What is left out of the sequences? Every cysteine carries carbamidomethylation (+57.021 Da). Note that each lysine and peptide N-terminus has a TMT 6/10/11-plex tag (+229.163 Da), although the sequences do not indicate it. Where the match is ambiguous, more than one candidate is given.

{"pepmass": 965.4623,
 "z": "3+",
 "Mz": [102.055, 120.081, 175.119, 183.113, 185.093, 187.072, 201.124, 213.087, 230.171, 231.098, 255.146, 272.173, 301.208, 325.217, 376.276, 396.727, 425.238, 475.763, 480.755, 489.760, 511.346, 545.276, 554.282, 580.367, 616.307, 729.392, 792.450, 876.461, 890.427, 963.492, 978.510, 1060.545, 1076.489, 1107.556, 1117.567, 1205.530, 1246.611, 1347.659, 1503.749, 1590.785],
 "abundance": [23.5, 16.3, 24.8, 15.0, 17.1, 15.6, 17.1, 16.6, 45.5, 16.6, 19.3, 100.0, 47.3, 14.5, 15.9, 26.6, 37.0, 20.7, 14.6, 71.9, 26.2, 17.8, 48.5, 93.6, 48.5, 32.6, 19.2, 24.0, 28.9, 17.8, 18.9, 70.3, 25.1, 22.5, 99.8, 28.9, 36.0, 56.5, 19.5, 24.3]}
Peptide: APLS[+79.9663]PDGEEVSGVTEGPSFLSQEPR
Match probability: 99%
Elemental formula: C119[13C]4H194N30[15N]O47P
Precursor error: +2.3 ppm
Cleavages seen: 17 of 24
Protein: Calcineurin-binding protein cabin-1 (Cabin1, O88480)
Identified fragments: 175.119 y1 | 272.173 y2 | 616.307 y5 | 729.392 y6 | 876.461 y7 | 963.492 y8 | 1060.545 y9 | 1117.567 y10 | 1246.611 y11 | 1347.659 y12 | 1503.749 y14 | 1590.785 y15 | 301.208 b1 | 511.346 b3 | 890.427 b6 | 1076.489 b8 | 1205.530 b9 | 255.146 y2-NH3 | 580.367 b4-H3PO4 | 792.450 b6-H3PO4 | 978.510 b8-H3PO4 | 1107.556 b9-H3PO4 | 183.113 internal VT-H2O | 185.093 internal PS | 187.072 internal GE | 201.124 internal VT | 213.087 internal PD | 231.098 internal TE | 102.055 imm E | 120.081 imm F | 230.171 intact tag

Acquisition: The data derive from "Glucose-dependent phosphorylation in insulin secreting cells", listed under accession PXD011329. Taxonomy: Rattus norvegicus. Experimental condition: strain: INS-1E; material: cell lysate; medium: Krebs-Ringer bicarbonate HEPES buffer; extract: TiO2 phosphopeptide-enriched; multiplexed conditions: high glucose 16.7 mM and low glucose 2.5 mM at 5, 30 and 60 min. The proteins were cleaved with trypsin. Mass spectrometer used: LTQ Orbitrap Elite.